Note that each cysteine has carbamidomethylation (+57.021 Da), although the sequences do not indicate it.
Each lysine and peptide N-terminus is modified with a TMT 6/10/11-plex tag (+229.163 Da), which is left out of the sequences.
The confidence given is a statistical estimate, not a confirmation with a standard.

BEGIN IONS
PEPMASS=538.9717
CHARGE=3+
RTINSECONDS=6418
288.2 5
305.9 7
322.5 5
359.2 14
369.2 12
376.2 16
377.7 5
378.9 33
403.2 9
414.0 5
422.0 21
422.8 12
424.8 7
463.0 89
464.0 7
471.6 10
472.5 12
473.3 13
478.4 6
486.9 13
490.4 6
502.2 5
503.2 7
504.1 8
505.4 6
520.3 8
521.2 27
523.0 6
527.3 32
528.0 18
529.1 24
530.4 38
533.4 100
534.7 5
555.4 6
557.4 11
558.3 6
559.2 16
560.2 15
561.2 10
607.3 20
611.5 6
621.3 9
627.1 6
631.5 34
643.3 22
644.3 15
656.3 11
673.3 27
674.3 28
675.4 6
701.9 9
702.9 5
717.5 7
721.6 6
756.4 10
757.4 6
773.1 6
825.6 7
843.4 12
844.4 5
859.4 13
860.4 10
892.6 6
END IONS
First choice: GDQILSVNGVDLR
Confidence in the match: high
Close rivals: none in contention
PTMs: only the fixed ones
Molecular formula: C66[13C]4H120N19[15N]O23
Precursor mass error: -0.4 ppm
Stretches of unproven order: G1-Q3, L12-R13
What each peak is:
- 288.2: y2
- 378.9: b5^2
- 403.2: y3
- 463.0: b7-H2O^2
- 486.9: y9^2
- 529.1: b8^2
- 530.4: b3
- 533.4: precursor-H2O^3
- 557.4: b9^2
- 559.2: y5
- 607.3: y11^2 or b10^2
- 643.3: b4
- 673.3: y6
- 756.4: b5
- 757.4: b5 isotope
- 843.4: b6
- 844.4: b6 isotope
- 859.4: y8

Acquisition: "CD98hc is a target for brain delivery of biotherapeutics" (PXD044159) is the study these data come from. The sample comes from Homo sapiens. The peptides come from proteins digested with trypsin. The instrument in this experiment was Orbitrap Fusion; ions were fragmented by CID. Fragments were measured at unit resolution, so match them within 0.5 m/z.